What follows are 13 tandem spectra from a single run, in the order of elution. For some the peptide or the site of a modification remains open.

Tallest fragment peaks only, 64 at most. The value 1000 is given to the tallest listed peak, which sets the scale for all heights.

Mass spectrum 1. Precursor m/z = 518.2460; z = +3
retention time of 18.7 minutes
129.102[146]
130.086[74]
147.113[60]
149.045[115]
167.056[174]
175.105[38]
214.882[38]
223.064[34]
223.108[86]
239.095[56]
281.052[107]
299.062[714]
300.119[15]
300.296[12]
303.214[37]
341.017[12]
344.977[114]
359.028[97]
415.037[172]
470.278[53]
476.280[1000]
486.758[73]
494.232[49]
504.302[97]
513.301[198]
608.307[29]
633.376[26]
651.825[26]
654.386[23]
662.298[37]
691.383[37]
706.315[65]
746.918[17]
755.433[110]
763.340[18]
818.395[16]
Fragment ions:
y1+ +K 147.113
y6+ 662.298
b4+ 494.232
b6+ +PD 706.315
b7+ +G 763.340
y1-H2O+ 129.102
y1-NH3+ 130.086
Call: RSYSPDGKESPSDK
Estimated confidence: 0.90

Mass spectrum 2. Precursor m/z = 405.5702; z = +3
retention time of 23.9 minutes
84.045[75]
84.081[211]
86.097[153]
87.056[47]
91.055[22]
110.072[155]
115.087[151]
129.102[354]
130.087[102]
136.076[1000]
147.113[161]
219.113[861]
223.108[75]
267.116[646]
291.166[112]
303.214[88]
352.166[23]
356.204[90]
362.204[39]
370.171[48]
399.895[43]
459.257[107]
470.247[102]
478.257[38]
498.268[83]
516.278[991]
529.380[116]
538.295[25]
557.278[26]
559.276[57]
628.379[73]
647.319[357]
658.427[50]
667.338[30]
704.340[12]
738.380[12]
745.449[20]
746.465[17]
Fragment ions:
y1+ +K 147.113
y4+ +LRI 529.380
y5+ +E 658.427
y6+ +S 745.449
b3+ +RAQ 356.204
b4+ +N 470.247
b5+ +S 557.278
b8++ +ELR 478.257
y1-H2O+ 129.102
y1-NH3+ 130.087
prec-NH3+++ 399.895
imm. E-H2O 84.045
imm. K-NH3 84.081
imm. L/I 86.097
imm. N 87.056
Call: RAQNSELRIK
Estimated confidence: 0.90
Apparently also in the isolation window: YMGPAGSK [z=2] - y3+ 291.166, y4+ 362.204, y5+ 459.257, y6+ 516.278, y7+ 647.319

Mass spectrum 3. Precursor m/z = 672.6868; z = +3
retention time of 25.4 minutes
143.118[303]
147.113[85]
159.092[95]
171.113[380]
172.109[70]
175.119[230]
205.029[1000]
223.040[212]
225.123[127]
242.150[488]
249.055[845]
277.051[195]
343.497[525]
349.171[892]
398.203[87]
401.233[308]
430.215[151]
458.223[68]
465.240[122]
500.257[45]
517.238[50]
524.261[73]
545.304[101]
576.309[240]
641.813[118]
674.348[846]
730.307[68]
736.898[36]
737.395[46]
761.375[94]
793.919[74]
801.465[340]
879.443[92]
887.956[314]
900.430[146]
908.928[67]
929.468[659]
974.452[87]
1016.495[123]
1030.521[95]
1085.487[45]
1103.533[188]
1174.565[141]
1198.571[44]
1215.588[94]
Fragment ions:
y1+ +R 175.119
y5+ 576.309
y7+ +PK 801.465
y7++ 401.233
y9+ +ND 1030.521
y13++ 736.898
y14++ +N 793.919
y16++ +TS 887.956
b2+ +IQ 242.150
b11+ 1215.588
y16-NH3++ 879.443
b2-NH3+ 225.123
b11-NH3+ 1198.571
y13++ M+1 737.395
Call: IQTSNVTNKNDPKSINSR
Estimated confidence: 0.90

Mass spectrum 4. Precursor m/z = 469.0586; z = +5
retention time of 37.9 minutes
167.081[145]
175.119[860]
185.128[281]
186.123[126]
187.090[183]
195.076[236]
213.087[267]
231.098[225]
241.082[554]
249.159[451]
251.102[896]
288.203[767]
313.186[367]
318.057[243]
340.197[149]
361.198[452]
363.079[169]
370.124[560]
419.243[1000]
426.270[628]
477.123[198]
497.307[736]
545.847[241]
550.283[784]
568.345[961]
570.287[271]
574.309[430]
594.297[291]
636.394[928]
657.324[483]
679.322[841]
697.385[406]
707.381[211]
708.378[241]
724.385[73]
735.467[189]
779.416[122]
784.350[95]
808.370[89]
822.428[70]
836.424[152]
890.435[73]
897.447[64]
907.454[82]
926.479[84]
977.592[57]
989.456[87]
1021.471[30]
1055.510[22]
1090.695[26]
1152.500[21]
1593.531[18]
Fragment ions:
y1+ +R 175.119
y5+ 636.394
y6+ +V 735.467
y8+ +NK 977.592
y9+ +L 1090.695
y9++ 545.847
b10+ 989.456
b11+ +Y 1152.500
Call: MMGKPQTSGAYVLNKVPVKHR
Estimated confidence: 0.90

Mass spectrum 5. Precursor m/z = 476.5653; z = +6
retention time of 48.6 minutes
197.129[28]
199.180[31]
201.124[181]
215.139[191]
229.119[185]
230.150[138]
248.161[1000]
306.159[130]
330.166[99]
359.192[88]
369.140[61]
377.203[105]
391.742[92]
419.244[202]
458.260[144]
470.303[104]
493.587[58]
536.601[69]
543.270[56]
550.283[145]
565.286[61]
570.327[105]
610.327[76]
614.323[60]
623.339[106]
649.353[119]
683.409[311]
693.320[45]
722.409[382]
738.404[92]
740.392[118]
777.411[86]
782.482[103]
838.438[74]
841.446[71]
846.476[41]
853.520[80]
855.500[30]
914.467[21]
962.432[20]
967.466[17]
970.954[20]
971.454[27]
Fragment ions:
y2+ +MR 306.159
y3+ +L 419.244
y4+ +M 550.283
y5+ +V 649.353
y6+ +Q 777.411
y7+ +H 914.467
y12+++ 493.587
y13+++ +E 536.601
b5+ 614.323
b16++ 970.954
b17+++ +H 693.320
b7-H2O+ 838.438
b16-NH3++ 962.432
b16++ M+1 971.454
Call: EAREKLEMEMEAARHEHQVMLMR
Estimated confidence: 0.90

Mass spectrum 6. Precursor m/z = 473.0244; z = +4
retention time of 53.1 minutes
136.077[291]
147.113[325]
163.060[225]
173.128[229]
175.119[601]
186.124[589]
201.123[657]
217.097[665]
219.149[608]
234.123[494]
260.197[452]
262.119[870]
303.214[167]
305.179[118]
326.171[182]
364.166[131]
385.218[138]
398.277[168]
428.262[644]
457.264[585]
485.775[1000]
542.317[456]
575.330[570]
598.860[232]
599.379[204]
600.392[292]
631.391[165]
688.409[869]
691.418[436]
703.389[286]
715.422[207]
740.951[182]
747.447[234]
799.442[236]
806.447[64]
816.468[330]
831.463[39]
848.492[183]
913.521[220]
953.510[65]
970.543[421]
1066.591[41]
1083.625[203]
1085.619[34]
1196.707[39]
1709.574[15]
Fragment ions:
y1+ +R 175.119
y2+ +K 303.214
y5+ +NTI 631.391
y6+ +G 688.409
y7+ +Q 816.468
y8+ +P 913.521
y8++ 457.264
y8+++ 305.179
y9+ +G 970.543
y9++ 485.775
y10+ +L 1083.625
y10++ 542.317
y11+ +I 1196.707
y11++ 598.860
y13++ +GK 691.418
y14++ +V 740.951
b2+ +FN 262.119
y7-NH3+ 799.442
y9-NH3+ 953.510
y10-NH3+ 1066.591
a2+ 234.123
GK internal 186.124
VGKI internal 398.277
Call: FNFVGKILGPQGNTIKR
Estimated confidence: 0.99

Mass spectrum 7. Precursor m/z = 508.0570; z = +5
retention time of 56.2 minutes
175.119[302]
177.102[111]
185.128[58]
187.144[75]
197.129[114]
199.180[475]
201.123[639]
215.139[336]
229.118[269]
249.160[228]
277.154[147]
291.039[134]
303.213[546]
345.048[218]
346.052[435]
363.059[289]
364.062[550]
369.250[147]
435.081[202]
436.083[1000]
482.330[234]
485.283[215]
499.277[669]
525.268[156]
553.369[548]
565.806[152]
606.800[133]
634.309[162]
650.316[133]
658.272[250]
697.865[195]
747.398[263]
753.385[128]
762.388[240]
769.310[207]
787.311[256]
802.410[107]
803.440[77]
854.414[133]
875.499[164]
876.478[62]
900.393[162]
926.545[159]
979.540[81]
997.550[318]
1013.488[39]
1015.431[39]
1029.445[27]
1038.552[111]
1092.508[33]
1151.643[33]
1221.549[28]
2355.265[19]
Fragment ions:
y1+ +R 175.119
y2+ +K 303.213
y5+ +ESD 634.309
y6+ +L 747.398
y7+ +K 875.499
y8+ +Y 1038.552
y9+ +L 1151.643
y11++ +DQ 697.865
y12++ +E 762.388
b8+ 1013.488
y12-H2O++ 753.385
a2+ 215.139
Call: LEEREQDIEDQLYKLESDKR
Estimated confidence: 0.99

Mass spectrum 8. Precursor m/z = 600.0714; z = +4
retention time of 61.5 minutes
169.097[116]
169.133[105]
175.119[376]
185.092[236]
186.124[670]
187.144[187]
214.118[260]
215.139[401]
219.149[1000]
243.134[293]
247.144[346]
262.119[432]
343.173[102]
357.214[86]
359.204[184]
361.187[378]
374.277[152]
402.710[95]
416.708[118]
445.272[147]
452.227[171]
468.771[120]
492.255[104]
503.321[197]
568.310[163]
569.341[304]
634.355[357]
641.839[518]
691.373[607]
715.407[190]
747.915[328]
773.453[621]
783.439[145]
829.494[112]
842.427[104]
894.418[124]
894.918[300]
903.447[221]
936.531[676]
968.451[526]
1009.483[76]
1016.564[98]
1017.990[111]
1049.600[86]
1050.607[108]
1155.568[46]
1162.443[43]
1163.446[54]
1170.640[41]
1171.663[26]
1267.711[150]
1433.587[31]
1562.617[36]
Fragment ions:
y1+ +R 175.119
y4+ +PGY 492.255
y7++ +LKR 445.272
y9++ +MD 568.310
y10++ +F 641.839
y11++ +V 691.373
y12++ +I 747.915
y13++ +A 783.439
b2+ +KG 186.124
b6++ 343.173
b7++ +F 416.708
b8+ +A 903.447
b8++ 452.227
b2-NH3+ 169.097
DLK internal 357.214
Call: KGTHFNFAIVFMDLKRPGYR
Estimated confidence: 0.99

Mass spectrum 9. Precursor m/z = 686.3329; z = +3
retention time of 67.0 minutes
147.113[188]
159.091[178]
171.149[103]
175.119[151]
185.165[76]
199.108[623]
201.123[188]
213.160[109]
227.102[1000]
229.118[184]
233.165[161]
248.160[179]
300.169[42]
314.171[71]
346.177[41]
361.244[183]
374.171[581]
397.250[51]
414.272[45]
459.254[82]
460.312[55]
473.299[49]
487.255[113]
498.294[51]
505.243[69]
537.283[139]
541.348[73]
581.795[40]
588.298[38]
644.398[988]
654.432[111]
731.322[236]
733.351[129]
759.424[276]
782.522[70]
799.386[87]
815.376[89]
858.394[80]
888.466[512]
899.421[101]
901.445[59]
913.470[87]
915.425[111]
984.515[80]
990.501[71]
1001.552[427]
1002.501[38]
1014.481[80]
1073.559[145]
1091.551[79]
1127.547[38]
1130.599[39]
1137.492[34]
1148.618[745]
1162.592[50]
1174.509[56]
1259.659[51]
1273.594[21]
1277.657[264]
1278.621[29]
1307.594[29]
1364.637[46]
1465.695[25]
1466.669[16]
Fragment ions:
y1+ +R 175.119
y8+ 990.501
y9+ +T 1091.551
y10+ +A 1162.592
y10++ 581.795
y12+ +SD 1364.637
y13+ +T 1465.695
y13++ 733.351
y15++ +SY 858.394
b2+ +ID 229.118
a2+ 201.123
Call: IDLSYTSDATEDLKQAMR
Estimated confidence: 0.90

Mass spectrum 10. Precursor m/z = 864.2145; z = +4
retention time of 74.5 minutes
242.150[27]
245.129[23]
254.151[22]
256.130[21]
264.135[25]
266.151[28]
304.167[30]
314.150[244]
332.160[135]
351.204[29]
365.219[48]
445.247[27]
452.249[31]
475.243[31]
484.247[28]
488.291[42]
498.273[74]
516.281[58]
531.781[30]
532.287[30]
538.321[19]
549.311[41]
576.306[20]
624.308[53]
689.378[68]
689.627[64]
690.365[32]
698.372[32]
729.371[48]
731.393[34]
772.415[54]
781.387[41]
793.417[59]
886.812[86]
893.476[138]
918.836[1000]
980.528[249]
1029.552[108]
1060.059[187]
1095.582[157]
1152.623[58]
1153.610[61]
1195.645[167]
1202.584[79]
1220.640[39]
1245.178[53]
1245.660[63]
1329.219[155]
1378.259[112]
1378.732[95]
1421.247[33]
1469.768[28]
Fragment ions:
y14++ 729.371
y15++ +K 793.417
y17++ +TV 893.476
y20++ +SFV 1060.059
y21++ +A 1095.582
y23++ +SI 1195.645
y24++ +V 1245.178
y26++ +PA 1329.219
y27+++ +P 918.836
y28++ +S 1421.247
y29++ +P 1469.768
b5+ 516.281
b4-H2O+ 351.204
b5-H2O+ 498.273
FP internal 245.129
PGV internal 254.151
APS internal 256.130
PPA internal 266.151
PSF-H2O internal 314.150
PSF internal 332.160
PPAV internal 365.219
PPAVS internal 452.249
Call: LAPSFPSPPAVSIASFVTVKRPGVTGENSNEVAK
Estimated confidence: 0.90

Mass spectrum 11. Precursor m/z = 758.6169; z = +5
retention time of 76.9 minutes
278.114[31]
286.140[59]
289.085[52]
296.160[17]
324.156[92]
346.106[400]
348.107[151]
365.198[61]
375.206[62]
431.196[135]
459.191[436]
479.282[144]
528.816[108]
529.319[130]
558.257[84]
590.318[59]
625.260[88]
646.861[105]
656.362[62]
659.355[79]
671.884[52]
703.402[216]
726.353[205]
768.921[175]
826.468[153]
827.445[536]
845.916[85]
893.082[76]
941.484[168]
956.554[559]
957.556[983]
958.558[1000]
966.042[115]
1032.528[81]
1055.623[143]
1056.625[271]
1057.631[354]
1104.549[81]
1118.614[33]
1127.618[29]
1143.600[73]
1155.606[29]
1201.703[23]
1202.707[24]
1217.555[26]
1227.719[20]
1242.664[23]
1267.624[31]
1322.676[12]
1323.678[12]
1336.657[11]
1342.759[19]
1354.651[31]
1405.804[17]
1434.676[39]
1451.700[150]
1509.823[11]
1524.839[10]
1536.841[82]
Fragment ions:
y6++ 365.198
y10+ 1143.600
y11+ +V 1242.664
b10++ 590.318
b11++ +L 646.861
b12+ +L 1405.804
b12++ 703.402
b13+ +M 1536.841
b13++ 768.921
y20-NH3++ 1118.614
Call: FSEIPQRLHALLMPPEPIIINHVISVDPNDQKK
Estimated confidence: 0.60
Close rivals: anything else (confidence 0.40)

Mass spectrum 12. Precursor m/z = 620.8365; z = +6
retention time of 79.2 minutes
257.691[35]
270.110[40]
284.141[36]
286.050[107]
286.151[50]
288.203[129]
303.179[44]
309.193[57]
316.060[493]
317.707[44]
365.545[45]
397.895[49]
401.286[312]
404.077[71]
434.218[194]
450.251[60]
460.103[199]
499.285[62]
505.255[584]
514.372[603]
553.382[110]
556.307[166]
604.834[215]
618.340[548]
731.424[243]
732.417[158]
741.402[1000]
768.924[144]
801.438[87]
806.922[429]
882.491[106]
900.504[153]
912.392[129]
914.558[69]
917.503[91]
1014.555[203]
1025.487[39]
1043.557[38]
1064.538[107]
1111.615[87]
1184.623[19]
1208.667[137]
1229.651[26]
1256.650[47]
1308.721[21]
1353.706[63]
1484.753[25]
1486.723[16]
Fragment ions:
y2+ +QR 303.179
y3+ +M 434.218
y4+ +A 505.255
y5+ +I 618.340
y6+ +L 731.424
y7+ +W 917.503
y8+ +P 1014.555
y9+ +P 1111.615
y9++ 556.307
y10+ +P 1208.667
y10++ 604.834
b14++ 741.402
b15++ +M 806.922
y2-NH3+ 286.151
PGD internal 270.110
PW internal 284.141
Call: KPGDLSDELRISLGMPVGPNAHKVPPPWLIAMQR
Estimated confidence: 0.90

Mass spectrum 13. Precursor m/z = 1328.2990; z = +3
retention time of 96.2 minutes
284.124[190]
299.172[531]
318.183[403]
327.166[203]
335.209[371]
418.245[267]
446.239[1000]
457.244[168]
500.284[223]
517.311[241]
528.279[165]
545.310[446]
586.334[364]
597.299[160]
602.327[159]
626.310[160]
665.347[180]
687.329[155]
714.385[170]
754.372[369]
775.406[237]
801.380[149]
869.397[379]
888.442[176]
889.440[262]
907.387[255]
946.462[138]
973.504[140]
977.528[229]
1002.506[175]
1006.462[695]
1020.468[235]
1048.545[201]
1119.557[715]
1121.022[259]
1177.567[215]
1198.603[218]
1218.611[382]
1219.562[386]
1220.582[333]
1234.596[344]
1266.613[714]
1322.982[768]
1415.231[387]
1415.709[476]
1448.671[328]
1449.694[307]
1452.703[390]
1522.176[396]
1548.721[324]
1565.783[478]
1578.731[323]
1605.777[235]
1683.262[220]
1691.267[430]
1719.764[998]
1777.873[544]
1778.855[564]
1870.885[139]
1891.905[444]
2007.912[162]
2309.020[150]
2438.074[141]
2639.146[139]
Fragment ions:
y6+ 626.310
y7+ +Q 754.372
y8+ +D 869.397
y9+ +H 1006.462
y10+ +L 1119.557
y11+ +F 1266.613
y12+ +W 1452.703
y13+ +L 1565.783
y15+ +PD 1777.873
y15++ 889.440
y16+ +N 1891.905
y16++ 946.462
y20+ 2309.020
y21+ +E 2438.074
y21++ 1219.562
y29++ 1691.267
y30++ +G 1719.764
b3+ +FVA 318.183
b4+ +Q 446.239
b5+ +V 545.310
b6+ +G 602.327
b11+ 1198.603
y13-NH3+ 1548.721
y25-NH3++ 1448.671
b5-NH3+ 528.279
b13-NH3+ 1415.709
a4+ 418.245
a5+ 517.311
GPE internal 284.124
VAQ internal 299.172
Call: FVAQVGPEIEQFSIENSTDNPDLWFLHDQSSSAFK
Estimated confidence: 0.99

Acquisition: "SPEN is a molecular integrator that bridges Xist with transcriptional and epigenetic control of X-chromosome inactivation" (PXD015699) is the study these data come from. Organism(s): Mus musculus. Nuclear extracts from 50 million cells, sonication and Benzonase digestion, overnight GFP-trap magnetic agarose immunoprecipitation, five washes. Sample conditions: material: nuclear extract; extract: GFP-trap immunoprecipitate. Digestion was done with trypsin. The peptide ions were fragmented by HCD; the mass spectrometer was Q Exactive HF-X.